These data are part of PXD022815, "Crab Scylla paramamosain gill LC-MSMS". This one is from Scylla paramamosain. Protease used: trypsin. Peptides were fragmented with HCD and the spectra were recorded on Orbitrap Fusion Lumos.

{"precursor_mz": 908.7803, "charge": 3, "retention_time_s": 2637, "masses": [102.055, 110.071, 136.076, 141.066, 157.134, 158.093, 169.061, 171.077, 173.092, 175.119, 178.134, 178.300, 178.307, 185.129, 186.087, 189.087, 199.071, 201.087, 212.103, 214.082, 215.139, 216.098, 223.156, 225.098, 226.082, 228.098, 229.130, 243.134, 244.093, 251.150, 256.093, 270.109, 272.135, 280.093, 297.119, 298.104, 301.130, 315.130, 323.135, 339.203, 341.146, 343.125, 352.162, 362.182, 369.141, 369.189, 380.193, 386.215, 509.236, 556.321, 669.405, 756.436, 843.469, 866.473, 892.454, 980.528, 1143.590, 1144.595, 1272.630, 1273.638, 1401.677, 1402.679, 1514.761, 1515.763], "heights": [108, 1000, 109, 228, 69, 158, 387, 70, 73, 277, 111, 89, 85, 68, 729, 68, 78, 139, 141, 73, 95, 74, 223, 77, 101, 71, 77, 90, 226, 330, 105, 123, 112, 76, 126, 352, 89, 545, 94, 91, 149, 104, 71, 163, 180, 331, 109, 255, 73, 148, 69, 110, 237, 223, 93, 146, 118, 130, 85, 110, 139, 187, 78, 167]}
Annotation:
102.055,E immonium
110.071,H immonium
136.076,Y immonium
157.134,int(AL-CO)
158.093,a2
169.061,b2-NH3
171.077,int(TS-H2O)
173.092,int(EA-CO)
175.119,y1
185.129,int(AL)
186.087,b2
189.087,int(TS)
201.087,int(EA)
212.103,int(PN)
215.139,int(LT)
216.098,int(NE-CO)
223.156,int(LH-CO)
225.098,int(HS)
226.082,int(NE-H2O)
243.134,int(EL)
244.093,int(NE)
251.150,int(LH)
272.135,y2-NH3
297.119,b3-H2O
298.104,b3-NH3
301.130,int(YH)
315.130,b3
362.182,int(ELH-H2O)
369.141,b4-NH3
369.189,y3-NH3
380.193,int(ELH)
386.215,y3
509.236,int(HLEE)
556.321,y5
669.405,y6
756.436,y7
843.469,y8
980.528,y9
1143.590,y10
1144.595,y10 isotope
1272.630,y11
1273.638,y11 isotope
1401.677,y12
1402.679,y12 isotope
1514.761,y13
Best hit: ANEALTSGSELHLEEYHSSLGLPNR (99%)
Elemental formula: C116H182N34O42; Monoisotopic mass: 2723.3151 Da; Error: +1.5 ppm; Share of listed intensity explained: 80%; Protein: Hemocyanin subunit 2 (A0A0U1ZZD3); Organism: Scylla paramamosain; Residues whose order the peaks leave open: A1-N2, A4-H12, G21-L22, P23-N24